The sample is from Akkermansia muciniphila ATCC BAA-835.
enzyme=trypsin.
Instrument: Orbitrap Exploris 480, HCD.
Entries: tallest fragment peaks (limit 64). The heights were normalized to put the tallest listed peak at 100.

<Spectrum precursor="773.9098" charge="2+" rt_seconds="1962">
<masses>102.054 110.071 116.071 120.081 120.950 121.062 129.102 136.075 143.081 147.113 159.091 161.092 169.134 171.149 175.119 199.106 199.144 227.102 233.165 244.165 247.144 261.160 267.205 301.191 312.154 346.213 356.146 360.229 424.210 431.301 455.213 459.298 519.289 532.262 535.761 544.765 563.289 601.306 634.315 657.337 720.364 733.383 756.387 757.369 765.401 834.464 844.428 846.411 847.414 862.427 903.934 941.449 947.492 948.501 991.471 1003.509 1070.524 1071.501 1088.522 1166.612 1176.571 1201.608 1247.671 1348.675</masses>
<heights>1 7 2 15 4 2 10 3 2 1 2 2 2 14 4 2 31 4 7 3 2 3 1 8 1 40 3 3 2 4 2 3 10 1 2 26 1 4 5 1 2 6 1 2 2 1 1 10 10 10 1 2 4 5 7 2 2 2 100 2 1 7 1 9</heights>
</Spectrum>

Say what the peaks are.
y1 +R 175.12
y5 519.29
y6 +D 634.32
y7 +V 733.38
y8 +E 862.43
y9 +E 991.47
y10 +P 1088.52
y10++ 544.77
y11 +L 1201.61
y11++ 601.31
y12 +F 1348.68
b2 +VV 199.14
b3 +F 346.21
b4 +L 459.30
y10-NH3 1071.50
y10-H2O++ 535.76
a2 171.15
a4 431.30
precursor-NH3++ 765.40
internal PE-CO 199.11
internal PE 227.10
internal FL-CO 233.17
internal VF 247.14
internal FL 261.16
internal PEE 356.15
internal VFL 360.23
internal PEEV 455.21
imm(E) 102.05
imm(F) 120.08

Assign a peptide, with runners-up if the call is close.
VVFLPEEVDSSVAR [99%]